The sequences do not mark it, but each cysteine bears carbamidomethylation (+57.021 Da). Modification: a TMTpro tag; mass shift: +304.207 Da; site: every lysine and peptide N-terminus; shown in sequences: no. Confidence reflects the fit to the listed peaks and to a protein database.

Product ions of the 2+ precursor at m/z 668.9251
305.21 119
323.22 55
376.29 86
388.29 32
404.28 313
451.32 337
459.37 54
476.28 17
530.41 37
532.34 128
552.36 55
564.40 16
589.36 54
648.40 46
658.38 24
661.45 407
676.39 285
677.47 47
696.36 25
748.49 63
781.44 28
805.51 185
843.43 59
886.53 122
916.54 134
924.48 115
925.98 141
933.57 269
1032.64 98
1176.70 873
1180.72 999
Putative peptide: VQGSPLK (firm, 99%)
Elemental formula: C48[13C]14H107N11[15N]4O16 | Calculated mass: 1335.8371 Da | Mass error: -1.1 ppm | Explained intensity: 50% | Bonds covered: 6 of 6 | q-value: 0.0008 | Taxon: Homo sapiens | Observed mass: 1335.836 Da
Peak annotations: cleaved tag at 305.21 | a1 at 376.29 | b1 at 404.28 | y1 at 451.32 | b2 at 532.34 | y2 at 564.40 | b3 at 589.36 | a4 at 648.40 | b4-H2O at 658.38 | y3 at 661.45 | b4 at 676.39 | y4 at 748.49 | y5 at 805.51 | b6 at 886.53 | y6-NH3 at 916.54 | y6 at 933.57

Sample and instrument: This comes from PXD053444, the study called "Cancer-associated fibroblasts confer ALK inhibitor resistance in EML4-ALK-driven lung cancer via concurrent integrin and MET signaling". The sample was sourced from Homo sapiens. Proteins were cut into peptides with trypsin. Instrument: Q Exactive.